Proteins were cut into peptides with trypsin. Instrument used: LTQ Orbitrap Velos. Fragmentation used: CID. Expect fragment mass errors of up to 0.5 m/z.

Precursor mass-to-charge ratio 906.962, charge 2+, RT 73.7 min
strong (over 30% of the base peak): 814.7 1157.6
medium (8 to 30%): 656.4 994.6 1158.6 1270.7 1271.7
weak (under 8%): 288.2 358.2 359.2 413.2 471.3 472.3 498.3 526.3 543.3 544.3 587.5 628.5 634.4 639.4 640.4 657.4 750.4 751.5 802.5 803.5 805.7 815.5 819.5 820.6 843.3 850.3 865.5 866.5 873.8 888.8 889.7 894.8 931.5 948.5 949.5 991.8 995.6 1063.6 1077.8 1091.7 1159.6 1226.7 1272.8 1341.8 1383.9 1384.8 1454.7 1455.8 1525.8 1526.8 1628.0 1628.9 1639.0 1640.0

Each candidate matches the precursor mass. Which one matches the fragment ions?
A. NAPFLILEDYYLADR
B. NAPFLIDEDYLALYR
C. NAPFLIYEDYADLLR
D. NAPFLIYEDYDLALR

Answer: D, NAPFLIYEDYDLALR. b and y ions matched in the spectrum: 9 for A, 9 for B, 19 for C and 23 for D.

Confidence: 99%
Peak assignments: 814.7 [y13++]; 1157.6 [y9]; 1158.6 [y9 M+1]; 1270.7 [y10]; 994.6 [y8]; 656.4 [b6]; 1271.7 [y10 M+1]; 865.5 [y7]; 995.6 [y8 M+1]; 543.3 [b5]; 526.3 [b5-NH3]; 639.4 [b6-NH3]; 819.5 [b7]; 850.3 [y14++]; 750.4 [y6]; 1383.9 [y11]; 802.5 [b7-NH3]; 866.5 [y7 M+1]; 657.4 [b6 M+1]; 472.3 [y4]; 587.5 [y5]; 948.5 [b8]; 1384.8 [y11 M+1]; 359.2 [y3]; 1628.9 [y13 M+1]; 1628.0 [y13]; 1454.7 [b12]; 820.6 [b7 M+1]; 1525.8 [b13]; 1455.8 [b12 M+1]; 1063.6 [b9]; 1226.7 [b10]; 640.4 [b6-NH3 M+1]; 1526.8 [b13 M+1]; 803.5 [b7-NH3 M+1]; 544.3 [b5 M+1]; 949.5 [b8 M+1]; 751.5 [y6 M+1]